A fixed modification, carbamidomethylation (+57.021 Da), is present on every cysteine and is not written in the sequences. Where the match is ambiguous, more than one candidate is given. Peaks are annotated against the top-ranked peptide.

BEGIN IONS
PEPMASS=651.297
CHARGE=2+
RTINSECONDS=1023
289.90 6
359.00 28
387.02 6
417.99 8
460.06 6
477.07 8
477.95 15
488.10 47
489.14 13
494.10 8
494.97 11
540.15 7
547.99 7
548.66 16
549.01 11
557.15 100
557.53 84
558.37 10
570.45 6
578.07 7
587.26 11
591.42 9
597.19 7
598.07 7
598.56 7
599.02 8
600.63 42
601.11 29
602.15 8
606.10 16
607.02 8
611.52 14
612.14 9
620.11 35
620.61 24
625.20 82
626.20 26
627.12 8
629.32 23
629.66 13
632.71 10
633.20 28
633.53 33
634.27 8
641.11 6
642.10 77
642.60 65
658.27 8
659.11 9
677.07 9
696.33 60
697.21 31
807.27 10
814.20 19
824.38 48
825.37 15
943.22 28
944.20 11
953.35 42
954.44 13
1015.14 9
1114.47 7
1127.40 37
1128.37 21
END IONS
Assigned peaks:
359.00 → y(3)
488.10 → y(4)
625.20 → y(5)
696.33 → y(6)
824.38 → y(7)
953.35 → y(8)
477.07 → y(8)(2+)
557.15 → y(9)(2+)
600.63 → y(10)(2+)
477.95 → b(4)
606.10 → b(5)
677.07 → b(6)
814.20 → b(7)
943.22 → b(8)
1127.40 → b(10)
807.27 → y(7)-17
460.06 → b(4)-18
659.11 → b(6)-18
578.07 → a(5)
642.10 → p-18(2+)
489.14 → y(4)+i
607.02 → b(5)+i
626.20 → y(5)+i
697.21 → y(6)+i
825.37 → y(7)+i
944.20 → b(8)+i
954.44 → y(8)+i
1128.37 → b(10)+i
Likeliest peptide: TSCEQAHEAIR
Reliability: high, 99%
Molecular formula: C51H84N18O20S | Monoisotopic mass: 1300.5830 Da | Intensity explained: 59% | Peptide ends: one end was not made by the enzyme | Order not shown by the fragments: A9-I10

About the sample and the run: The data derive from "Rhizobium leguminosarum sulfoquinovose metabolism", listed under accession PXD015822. Source species: Rhizobium cf. leguminosarum. Experimental condition: material: whole cell lysate; treatment: sulfoquinovose. The peptides result from digestion with trypsin. Mass spectrometer: LTQ Orbitrap Elite. Fragmentation method: CID. MS2 resolution: low (0.5 m/z tolerance).